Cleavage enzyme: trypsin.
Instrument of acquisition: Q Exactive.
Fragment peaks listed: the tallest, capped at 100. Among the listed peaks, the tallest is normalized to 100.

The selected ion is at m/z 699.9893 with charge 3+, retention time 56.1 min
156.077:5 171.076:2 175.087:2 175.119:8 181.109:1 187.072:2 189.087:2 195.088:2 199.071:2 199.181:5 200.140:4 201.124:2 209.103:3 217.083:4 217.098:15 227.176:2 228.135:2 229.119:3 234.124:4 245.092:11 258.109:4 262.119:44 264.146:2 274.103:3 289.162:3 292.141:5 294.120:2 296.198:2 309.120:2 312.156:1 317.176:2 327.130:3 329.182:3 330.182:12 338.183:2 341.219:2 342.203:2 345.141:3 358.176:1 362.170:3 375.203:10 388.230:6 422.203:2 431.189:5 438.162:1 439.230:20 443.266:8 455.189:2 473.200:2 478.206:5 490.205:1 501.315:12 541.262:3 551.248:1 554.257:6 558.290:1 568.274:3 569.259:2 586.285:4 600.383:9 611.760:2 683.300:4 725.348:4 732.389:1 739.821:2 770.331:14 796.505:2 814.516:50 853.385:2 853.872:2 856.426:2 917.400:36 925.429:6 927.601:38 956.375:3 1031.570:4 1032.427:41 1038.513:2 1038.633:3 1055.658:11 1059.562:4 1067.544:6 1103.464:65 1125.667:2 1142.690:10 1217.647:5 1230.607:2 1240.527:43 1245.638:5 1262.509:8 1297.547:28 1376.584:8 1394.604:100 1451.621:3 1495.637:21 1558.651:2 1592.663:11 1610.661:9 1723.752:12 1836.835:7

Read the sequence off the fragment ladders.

The neutral mass calculated from the precursor m/z 699.9893 and charge 3+ is 2096.946 Da.

For the y series, read from the C-terminus and start from water plus a proton (19.018):
y1 175.119: +156.101 = R
y2 338.183: +163.064 = Y
y3 439.230: +101.047 = T
y4 554.257: +115.027 = D
y5 683.300: +129.043 = E
y6 770.331: +87.031 = S
y7 917.400: +147.069 = F
y8 1032.427: +115.027 = D
y9 1103.464: +71.037 = A
y10 1240.527: +137.063 = H
y11 1297.547: +57.020 = G
y12 1394.604: +97.057 = P
y13 1495.637: +101.033 = T
y14 1610.661: +115.024 = D
y15 1723.752: +113.091 = L/I
y16 1836.835: +113.083 = L/I
Whole peptide (MH+) minus the last y ion: 261.12 = a gap (could be F + N, in either order)

b series, read from the N-terminus, beginning at a proton (1.007):
b2 262.119: +261.112 = a gap (could be F + N, in either order)
b3 375.203: +113.084 = L/I

Result: {261.112}LLDTPGHADFSEDTYR, incomplete where a mass is shown. Read L as L or I.

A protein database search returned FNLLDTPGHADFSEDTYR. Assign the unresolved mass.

- FN: calculated 261.111, observed 261.112
The whole peptide comes to 2096.944 Da, against 2096.946 measured.

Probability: 0.99
Ions assigned: y1+ (175.119), int(HA-CO) (181.109), int(AD) (187.072), int(DT-CO) (189.087), int(GH) (195.088), int(DT-H2O) (199.071), int(LL-CO) (199.181), int(NL-CO) (200.140), int(LD-CO) (201.124), int(HA) (209.103), int(DT) (217.083), int(LL) (227.176), int(NL) (228.135), int(LD) (229.119), a2+ (234.124), b2-NH3+ (245.092), b2+ (262.119), int(PGH) (292.141), y2+ (338.183), int(NLL) (341.219), int(LLD) (342.203), b3-NH3+ (358.176), b3+ (375.203), y3-NH3+ (422.203), y3+ (439.230), int(PGHAD) (478.206), y4+ (554.257), b5-NH3+ (586.285), y10-H2O++ (611.760), y5+ (683.300), y6+ (770.331), y15-NH3++ (853.872), y7+ (917.400), y8+ (1032.427), y9+ (1103.464), y10+ (1240.527), y11+ (1297.547), y12-H2O+ (1376.584), y12+ (1394.604), y13+ (1495.637), y14-H2O+ (1592.663), y14+ (1610.661), y15+ (1723.752), y16+ (1836.835)
Probable co-eluting peptide: AGESQLITVIVNR, 2+, precursor 700.40. Ions: b3+ (258.109), y2+ (289.162), b4+ (345.141), y3+ (388.230), b5+ (473.200), y4+ (501.315), y5+ (600.383), y7+ (814.516), y8+ (927.601), y9+ (1055.658), y10+ (1142.690)